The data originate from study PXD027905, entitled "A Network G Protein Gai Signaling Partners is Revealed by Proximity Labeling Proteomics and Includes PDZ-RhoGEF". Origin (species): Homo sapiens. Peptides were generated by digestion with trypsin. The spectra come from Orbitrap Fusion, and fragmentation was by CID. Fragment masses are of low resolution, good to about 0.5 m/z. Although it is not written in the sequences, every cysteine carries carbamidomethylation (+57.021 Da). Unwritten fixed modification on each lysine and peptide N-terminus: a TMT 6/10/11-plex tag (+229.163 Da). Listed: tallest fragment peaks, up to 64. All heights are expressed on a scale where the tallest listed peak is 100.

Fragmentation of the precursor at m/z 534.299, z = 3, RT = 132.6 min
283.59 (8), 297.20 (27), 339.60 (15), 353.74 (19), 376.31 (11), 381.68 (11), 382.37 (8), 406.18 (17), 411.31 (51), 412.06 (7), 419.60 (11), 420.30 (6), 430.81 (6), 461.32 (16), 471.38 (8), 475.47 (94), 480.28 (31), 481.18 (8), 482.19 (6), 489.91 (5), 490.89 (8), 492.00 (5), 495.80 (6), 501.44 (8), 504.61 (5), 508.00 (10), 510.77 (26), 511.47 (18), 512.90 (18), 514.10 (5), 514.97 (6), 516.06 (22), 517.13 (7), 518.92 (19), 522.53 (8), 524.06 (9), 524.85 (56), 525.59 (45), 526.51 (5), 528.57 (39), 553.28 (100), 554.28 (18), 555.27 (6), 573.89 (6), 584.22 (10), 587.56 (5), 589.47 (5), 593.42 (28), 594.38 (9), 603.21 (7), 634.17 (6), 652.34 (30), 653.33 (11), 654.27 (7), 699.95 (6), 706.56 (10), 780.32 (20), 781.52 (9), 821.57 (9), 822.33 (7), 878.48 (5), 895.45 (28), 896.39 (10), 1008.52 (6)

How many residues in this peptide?
Peptide length = 11 residues.

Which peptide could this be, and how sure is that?
LHLLDQVFCAR
Match confidence: 99%

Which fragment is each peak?
y(3) at 406.18 | y(4) at 553.28 | y(5) at 652.34 | y(6) at 780.32 | y(7) at 895.45 | y(8) at 1008.52 | b(2) at 480.28 | b(3) at 593.42 | b(3)^2 at 297.20 | b(4) at 706.56 | b(4)^2 at 353.74 | b(5) at 821.57 | b(5)^2 at 411.31 | b(6)^2 at 475.47 | b(7)^2 at 524.85 | y(8)-18^2 at 495.80 | b(7)-18^2 at 516.06 | b(8)-18^2 at 589.47 | precursor-18^3 at 528.57 | b(2) 13C at 481.18 | y(4) 13C at 554.28 | b(3) 13C at 594.38 | y(5) 13C at 653.33 | y(6) 13C at 781.52 | y(7) 13C at 896.39

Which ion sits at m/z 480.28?
For m/z 480.28, the assignment is b(2): the first 2 residues (LH), charge 1+.